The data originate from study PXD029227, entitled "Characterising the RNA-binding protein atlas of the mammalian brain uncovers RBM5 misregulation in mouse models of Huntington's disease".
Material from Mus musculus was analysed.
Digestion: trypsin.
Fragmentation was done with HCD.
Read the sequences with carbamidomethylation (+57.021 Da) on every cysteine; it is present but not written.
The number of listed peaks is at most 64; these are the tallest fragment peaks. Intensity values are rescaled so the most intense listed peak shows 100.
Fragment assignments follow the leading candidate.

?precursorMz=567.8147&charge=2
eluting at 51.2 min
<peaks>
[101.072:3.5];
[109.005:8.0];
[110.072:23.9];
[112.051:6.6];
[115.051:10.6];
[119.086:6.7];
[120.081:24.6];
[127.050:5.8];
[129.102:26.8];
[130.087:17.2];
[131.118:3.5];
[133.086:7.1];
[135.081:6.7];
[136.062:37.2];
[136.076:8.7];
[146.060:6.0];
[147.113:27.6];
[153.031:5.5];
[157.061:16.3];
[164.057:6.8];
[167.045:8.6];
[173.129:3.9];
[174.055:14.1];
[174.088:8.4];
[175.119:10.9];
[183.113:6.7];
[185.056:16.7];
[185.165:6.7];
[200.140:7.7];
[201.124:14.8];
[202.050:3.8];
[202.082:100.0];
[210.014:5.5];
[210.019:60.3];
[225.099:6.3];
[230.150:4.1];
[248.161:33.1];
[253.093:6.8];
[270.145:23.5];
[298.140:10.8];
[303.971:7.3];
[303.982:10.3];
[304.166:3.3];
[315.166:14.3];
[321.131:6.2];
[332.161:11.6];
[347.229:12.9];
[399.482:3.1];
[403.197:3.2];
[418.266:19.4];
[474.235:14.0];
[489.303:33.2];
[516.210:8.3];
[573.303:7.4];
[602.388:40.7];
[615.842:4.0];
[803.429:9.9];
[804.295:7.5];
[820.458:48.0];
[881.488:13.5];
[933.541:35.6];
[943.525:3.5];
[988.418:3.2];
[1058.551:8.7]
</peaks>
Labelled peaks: 147.113 y1 +K, 248.161 y2 +T, 347.229 y3 +V, 418.266 y4 +A, 489.303 y5 +A, 602.388 y6 +L, 820.458 y7 +W[+31.9898], 933.541 y8 +I, 202.082 b2 +SN, 315.166 b3 +I, 129.102 y1-H2O, 130.087 y1-NH3, 230.150 y2-H2O, 803.429 y7-NH3, 185.056 b2-NH3, 298.140 b3-NH3, 516.210 b4-NH3, 174.088 a2, 173.129 int VT-CO, 183.113 int VT-H2O, 201.124 int VT, 304.166 int IW[+31.9898]-CO, 332.161 int IW[+31.9898], 403.197 int W[+31.9898]LA, 474.235 int W[+31.9898]LAA
Sequence: SNIW[+31.9898]LAAVTK
Estimated confidence: 90%
Formula: C51H83N13O16
Monoisotopic mass: 1133.6081 Da
Mass error: +6.0 ppm
Share of listed intensity explained: 56%
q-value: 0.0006
Protein's organism: Mus musculus
Residues the ladder does not order: S1-N2